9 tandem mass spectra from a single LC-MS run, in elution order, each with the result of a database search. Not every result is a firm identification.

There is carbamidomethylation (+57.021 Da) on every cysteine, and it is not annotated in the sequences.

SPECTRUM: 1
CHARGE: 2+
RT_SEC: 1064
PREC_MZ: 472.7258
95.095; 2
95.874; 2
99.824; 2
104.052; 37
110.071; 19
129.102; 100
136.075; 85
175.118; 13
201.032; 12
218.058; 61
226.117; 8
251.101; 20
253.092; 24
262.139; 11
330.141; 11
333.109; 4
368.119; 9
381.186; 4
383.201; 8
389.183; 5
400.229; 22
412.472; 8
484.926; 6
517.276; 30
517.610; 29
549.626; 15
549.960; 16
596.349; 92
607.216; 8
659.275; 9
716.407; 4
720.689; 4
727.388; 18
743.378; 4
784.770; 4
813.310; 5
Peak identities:
175.118,y1+
400.229,y3+
596.349,y5+
727.388,y6+
218.058,b2+
383.201,y3-NH3+
104.052,immonium M
Rank 1: GCMPVPQR (prob. 70%)

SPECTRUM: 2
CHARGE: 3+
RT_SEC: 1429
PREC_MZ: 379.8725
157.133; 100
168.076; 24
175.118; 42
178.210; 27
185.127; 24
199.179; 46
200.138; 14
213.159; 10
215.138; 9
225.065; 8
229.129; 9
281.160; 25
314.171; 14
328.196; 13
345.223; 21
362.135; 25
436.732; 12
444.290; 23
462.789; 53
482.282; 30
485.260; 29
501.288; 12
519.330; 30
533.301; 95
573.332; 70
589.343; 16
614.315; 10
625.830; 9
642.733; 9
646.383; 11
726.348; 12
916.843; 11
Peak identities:
175.118,y1+
345.223,y3+
482.282,y4+
726.348,y6+
185.127,b2+
328.196,y3-NH3+
281.160,b3-H2O+
157.133,a2+
Rank 1: ALNLEDHGLR (prob. 85%)

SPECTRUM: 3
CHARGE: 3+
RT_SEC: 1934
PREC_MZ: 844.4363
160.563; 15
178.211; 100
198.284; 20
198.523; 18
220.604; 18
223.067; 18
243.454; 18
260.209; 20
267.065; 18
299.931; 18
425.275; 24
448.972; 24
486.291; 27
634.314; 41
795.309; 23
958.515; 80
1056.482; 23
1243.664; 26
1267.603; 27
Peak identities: no ion series assigned
Rank 1: no reliable match

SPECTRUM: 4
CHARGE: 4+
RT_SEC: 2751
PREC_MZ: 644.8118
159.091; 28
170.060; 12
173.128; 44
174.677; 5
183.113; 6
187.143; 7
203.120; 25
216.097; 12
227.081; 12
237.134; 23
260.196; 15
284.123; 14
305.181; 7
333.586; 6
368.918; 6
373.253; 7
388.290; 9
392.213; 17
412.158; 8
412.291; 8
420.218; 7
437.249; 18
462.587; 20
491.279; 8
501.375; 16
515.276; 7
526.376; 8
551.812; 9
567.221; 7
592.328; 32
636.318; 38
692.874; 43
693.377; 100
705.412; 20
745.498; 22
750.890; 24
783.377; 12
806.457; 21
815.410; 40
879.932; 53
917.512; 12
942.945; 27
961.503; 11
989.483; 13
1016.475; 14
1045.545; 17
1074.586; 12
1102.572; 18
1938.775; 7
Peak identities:
420.218,y4+
636.318,y11++
942.945,y17++
1016.475,y18++
203.120,a2+
159.091,immonium W
Rank 1: MVDAKFPDNTEGGWKLGFYASSR (prob. 60%)

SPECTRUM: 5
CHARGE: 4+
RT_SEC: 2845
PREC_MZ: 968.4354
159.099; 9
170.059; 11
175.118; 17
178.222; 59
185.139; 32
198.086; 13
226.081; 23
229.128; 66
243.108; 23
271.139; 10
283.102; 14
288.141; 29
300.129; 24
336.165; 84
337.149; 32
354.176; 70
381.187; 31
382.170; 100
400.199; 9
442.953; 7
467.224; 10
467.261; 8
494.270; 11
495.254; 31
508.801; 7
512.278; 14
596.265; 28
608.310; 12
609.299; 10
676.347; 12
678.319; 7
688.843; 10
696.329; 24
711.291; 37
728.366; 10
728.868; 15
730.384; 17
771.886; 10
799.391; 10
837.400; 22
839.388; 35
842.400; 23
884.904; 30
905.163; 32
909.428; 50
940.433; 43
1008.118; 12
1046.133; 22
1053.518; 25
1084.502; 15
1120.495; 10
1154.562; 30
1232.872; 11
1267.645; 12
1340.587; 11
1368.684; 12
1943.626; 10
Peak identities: no ion series assigned
Rank 1: unassigned

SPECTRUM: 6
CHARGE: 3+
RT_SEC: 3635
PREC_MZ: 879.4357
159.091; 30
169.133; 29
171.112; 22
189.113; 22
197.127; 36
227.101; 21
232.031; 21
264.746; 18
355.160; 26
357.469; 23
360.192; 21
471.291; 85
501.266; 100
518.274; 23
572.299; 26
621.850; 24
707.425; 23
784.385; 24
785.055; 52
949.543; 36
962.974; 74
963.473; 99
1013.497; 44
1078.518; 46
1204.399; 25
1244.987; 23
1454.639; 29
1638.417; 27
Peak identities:
471.291,y4+
949.543,y8+
962.974,y16++
1013.497,y17++
784.385,y20+++
171.112,b2+
159.091,immonium W
963.473,y16++ iso1
Rank 1: GLDPVETPEEYEAAWHEVLPQVK (prob. 60%)

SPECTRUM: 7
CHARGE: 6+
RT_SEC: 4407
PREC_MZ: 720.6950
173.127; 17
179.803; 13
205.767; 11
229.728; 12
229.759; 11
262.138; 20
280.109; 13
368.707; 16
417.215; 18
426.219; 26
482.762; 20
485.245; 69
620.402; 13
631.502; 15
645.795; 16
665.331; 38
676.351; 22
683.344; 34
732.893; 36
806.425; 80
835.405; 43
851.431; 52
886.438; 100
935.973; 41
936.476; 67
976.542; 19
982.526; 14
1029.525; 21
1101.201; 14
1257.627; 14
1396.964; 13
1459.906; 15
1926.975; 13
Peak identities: no ion series assigned
Rank 1: unidentified

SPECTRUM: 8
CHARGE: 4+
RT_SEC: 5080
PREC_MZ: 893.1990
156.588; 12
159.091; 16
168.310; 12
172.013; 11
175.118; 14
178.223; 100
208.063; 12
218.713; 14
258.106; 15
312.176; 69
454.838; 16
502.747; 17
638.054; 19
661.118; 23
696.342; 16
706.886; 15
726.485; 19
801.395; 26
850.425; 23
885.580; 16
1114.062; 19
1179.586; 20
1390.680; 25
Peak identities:
175.118,y1+
312.176,y2+
850.425,y14++
1114.062,y18++
1179.586,y19++
159.091,immonium W
Rank 1: TLQEVVGSSDPVMLDWLVGLAFPCQRPFDHR (prob. 60%)

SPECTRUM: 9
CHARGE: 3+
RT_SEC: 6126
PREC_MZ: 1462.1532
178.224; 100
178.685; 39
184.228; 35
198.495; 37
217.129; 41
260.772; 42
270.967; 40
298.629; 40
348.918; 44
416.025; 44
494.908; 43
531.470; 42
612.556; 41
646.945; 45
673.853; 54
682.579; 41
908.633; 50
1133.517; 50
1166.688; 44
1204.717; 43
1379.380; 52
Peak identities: no ion series assigned
Rank 1: none found

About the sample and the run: The specimen is from Mycolicibacterium smegmatis. FLAG pull-downs were used to find interaction partners of the essential transcription factor CarD and of ApeB in Mycobacterium smegmatis. Eluates from CarD-FLAG, ApeB-FLAG and untagged wild-type strains were analysed at exponential and stationary growth phase, one run each. The sample: material: cells; genotype: ApeB-FLAG; treatment: anhydrotetracycline induction; dose: 10 ng/mL anhydrotetracycline; time: stationary phase (24 h); medium: Middlebrook 7H9 with 0.2% glycerol and 0.05% Tween 80; extract: anti-FLAG immunoprecipitation eluate. The proteins underwent trypsin digestion. Run on Orbitrap Fusion Lumos, fragmented with HCD.